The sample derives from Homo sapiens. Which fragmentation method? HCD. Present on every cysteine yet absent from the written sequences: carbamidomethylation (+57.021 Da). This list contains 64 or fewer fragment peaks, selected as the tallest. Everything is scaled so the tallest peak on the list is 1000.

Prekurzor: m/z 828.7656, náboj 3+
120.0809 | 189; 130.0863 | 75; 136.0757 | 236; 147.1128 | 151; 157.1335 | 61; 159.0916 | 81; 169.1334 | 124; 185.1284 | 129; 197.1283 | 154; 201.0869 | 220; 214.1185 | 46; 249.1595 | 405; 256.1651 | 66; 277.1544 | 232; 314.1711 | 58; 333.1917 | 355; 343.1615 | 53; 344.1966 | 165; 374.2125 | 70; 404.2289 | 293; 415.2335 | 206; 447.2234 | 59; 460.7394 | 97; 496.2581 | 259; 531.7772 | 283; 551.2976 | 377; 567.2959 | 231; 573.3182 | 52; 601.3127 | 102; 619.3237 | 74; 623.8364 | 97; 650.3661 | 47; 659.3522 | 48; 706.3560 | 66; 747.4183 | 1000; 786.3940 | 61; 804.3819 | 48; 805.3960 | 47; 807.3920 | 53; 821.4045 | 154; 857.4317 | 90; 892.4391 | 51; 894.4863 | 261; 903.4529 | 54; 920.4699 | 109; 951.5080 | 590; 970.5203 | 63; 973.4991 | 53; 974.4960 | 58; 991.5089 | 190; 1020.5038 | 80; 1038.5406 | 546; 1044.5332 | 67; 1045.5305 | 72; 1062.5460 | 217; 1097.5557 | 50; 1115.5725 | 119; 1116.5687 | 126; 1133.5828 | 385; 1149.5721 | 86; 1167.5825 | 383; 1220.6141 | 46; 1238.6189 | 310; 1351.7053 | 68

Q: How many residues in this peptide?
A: Number of residues: 23.

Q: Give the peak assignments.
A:
ion	m/z
y1	147.1128
y2	333.1917
y3	404.2289
y4	551.2976
y5	650.3661
y6	747.4183
y6^2+	374.2125
y7	894.4863
y8	951.5080
y9	1038.5406
y10	1167.5825
y11	1238.6189
y12	1351.7053
b2	277.1544
b7	821.4045
b8	920.4699
b9	991.5089
b10	1062.5460
b11	1133.5828
y1-NH3	130.0863
y10-H2O	1149.5721
y11-H2O	1220.6141
b4-H2O	447.2234
b7-NH3	804.3819
b8-NH3	903.4529
b9-H2O	973.4991
b10-H2O	1044.5332
b11-H2O	1115.5725
a2	249.1595
int(AL-CO)	157.1335
int(PV-CO)	169.1334
int(AL)	185.1284
int(PV)	197.1283
int(AE)	201.0869
int(AAA)	214.1185
int(AAL)	256.1651
int(LAE)	314.1711
int(NEV)	343.1615
int(FPV)	344.1966
int(PVFA)	415.2335
int(PVFAW)	601.3127
F immonium	120.0809
Y immonium	136.0757
W immonium	159.0916
b9-H2O 13C	974.4960
b10-H2O 13C	1045.5305
b11-H2O 13C	1116.5687

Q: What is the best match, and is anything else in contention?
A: IYSTLNEVAAALAESGFPVFAWK, probability 99%

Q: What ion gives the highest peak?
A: m/z 747.4183: y6, the last 6 residues (PVFAWK), charge 1+.

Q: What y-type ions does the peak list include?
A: y1, y2, y3, y4, y5, y6, y7, y8, y9, y10, y11 and y12.

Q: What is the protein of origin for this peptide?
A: Adenosylhomocysteinase 3 (AHCYL2, Q96HN2), residues 260 to 282.